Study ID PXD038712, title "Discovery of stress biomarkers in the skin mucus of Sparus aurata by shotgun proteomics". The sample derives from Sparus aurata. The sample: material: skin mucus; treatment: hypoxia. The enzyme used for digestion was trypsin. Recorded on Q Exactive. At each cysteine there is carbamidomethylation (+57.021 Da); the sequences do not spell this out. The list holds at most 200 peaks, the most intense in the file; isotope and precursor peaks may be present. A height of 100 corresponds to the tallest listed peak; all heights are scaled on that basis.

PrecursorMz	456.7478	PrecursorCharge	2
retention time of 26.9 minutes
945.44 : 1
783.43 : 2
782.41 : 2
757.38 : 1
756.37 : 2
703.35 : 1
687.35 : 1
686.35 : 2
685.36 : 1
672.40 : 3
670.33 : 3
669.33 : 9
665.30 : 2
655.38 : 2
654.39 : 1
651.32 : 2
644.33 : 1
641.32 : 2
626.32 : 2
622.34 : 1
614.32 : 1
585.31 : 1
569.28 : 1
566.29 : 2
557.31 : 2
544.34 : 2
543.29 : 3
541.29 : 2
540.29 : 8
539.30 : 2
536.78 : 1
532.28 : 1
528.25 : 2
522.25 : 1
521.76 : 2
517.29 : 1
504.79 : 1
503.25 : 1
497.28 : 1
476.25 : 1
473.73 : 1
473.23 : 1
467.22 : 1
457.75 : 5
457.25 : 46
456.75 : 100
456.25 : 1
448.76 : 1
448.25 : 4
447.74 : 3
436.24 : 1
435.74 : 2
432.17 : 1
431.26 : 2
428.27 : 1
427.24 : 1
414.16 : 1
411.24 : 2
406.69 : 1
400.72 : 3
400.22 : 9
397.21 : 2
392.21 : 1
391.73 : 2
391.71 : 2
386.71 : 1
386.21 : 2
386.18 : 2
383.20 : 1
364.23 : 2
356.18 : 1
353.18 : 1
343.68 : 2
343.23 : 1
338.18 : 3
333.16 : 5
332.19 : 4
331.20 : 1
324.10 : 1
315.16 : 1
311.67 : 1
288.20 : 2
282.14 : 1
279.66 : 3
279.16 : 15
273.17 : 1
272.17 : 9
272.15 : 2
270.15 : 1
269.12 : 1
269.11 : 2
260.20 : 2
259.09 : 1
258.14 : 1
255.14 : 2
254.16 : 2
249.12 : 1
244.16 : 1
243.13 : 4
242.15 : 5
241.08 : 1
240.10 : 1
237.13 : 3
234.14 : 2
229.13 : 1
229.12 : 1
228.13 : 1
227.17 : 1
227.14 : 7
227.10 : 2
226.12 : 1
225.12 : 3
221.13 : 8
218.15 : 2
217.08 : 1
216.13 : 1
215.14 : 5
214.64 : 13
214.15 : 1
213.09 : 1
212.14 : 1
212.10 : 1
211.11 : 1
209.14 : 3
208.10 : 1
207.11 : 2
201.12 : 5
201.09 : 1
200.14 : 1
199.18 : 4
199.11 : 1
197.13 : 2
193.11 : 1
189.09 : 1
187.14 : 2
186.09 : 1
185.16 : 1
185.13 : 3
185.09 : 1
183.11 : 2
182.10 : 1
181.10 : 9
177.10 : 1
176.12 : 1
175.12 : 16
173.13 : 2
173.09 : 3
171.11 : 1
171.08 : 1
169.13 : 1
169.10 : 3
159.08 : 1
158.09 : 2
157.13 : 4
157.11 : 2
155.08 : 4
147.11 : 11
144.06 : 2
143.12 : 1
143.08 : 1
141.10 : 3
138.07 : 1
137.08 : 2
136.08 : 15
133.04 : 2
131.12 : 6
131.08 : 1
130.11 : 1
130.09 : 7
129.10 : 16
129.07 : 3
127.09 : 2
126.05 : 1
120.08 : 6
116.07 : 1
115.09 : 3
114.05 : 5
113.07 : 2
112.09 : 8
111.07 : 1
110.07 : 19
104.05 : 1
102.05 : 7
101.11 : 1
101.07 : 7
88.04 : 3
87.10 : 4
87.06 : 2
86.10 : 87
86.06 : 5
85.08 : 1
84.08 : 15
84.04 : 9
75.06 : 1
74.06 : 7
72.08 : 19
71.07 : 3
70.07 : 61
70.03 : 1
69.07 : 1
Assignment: [Acetyl]-ALEERPR
Confidence in the match: almost certain, 99%
Other contenders: -
Modified residues: acetylation on the N-terminus; Source protein: Apoptotic protease-activating factor 1 (APAF1, A0A671VQ00); Position in protein: 2-8; Taxon: Sparus aurata; Observed mass: 911.481 Da
What each peak is: 175.12 = y1, 272.17 = y2, 428.27 = y3, 557.31 = y4, 279.16 = y4++, 686.35 = y5, 343.68 = y5++, 400.22 = y6++, 114.05 = b1, 227.14 = b2, 356.18 = b3, 641.32 = b5, 157.11 = y1-H2O, 158.09 = y1-NH3, 254.16 = y2-H2O, 255.14 = y2-NH3, 411.24 = y3-NH3, 539.30 = y4-H2O, 540.29 = y4-NH3, 270.15 = y4-H2O++, 669.33 = y5-NH3, 782.41 = y6-NH3, 391.71 = y6-NH3++, 86.06 = a1, 447.74 = precursor-H2O++, 456.75 = precursor++, 215.14 = internal-LE-CO, 225.12 = internal-LE-H2O, 241.08 = internal-EE-H2O, 243.13 = internal-LE, 259.09 = internal-EE, 383.20 = internal-ERP, 70.07 = Imm-P, 84.04 = Imm-E-H2O, 86.10 = Imm-L/I, 102.05 = Imm-E, 112.09 = Imm-R-NH3, 71.07 = Imm-P isotope, 87.10 = Imm-L/I isotope, 176.12 = y1 isotope, 273.17 = y2 isotope, 279.66 = y4++ isotope, 392.21 = y6-NH3++ isotope, 400.72 = y6++ isotope, 457.25 = precursor++ isotope, 457.75 = precursor++ 2nd isotope, 541.29 = y4-NH3 isotope, 670.33 = y5-NH3 isotope, 687.35 = y5 isotope